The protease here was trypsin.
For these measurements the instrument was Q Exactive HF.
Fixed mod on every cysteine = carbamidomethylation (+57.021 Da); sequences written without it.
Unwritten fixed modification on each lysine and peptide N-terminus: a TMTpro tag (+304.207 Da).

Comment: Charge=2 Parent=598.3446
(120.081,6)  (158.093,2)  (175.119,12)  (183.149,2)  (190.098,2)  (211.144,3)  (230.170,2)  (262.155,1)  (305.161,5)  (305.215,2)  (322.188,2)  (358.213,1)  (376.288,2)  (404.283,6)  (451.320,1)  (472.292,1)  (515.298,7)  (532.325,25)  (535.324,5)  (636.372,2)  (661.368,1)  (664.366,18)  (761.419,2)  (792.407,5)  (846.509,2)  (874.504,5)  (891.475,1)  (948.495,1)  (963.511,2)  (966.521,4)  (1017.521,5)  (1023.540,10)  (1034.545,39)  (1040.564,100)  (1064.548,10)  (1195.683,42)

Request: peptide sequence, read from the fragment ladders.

Precursor record: m/z 598.3446 | charge 2+ | neutral mass 1194.675 Da.

y-ion ladder, read starting at the C-terminus, from H2O plus a proton (19.018):
y1 175.119: +156.101 = R
y2 322.188: +147.069 = F
y4 532.325: +210.137 = a gap (could be L/I + P, in either order)
y5 661.368: +129.043 = E
y6 792.407: +131.039 = M
The gap from the last y ion to the whole peptide (MH+) is 403.27, which corresponds to V with the terminal +304.21

Here is the b series, read from the N-terminus and starting from a proton (1.007):
b1 404.283: +403.276 = V with the terminal +304.21
b2 535.324: +131.041 = M
b3 664.366: +129.042 = E
b4 761.419: +97.053 = P
b5 874.504: +113.085 = L/I
From the final b ion to the full peptide (MH+, water subtracted): 303.17 = a gap (could be F + R, in either order)

Match: VMEPLFR, calculated mass 1194.676 Da. The masses do not tell L from I, so that choice is not read from the ladders.

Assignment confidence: confident, 99%
Peak assignments: 120.08 immonium F; 158.09 y1-NH3; 175.12 y1; 305.16 y2-NH3; 305.22 whole tag; 322.19 y2; 358.21 internal PLF; 376.29 a1; 404.28 b1; 515.30 y4-NH3; 532.33 y4; 535.32 b2; 636.37 a3; 661.37 y5; 664.37 b3; 761.42 b4; 792.41 y6; 846.51 a5; 874.50 b5; 1195.68 precursor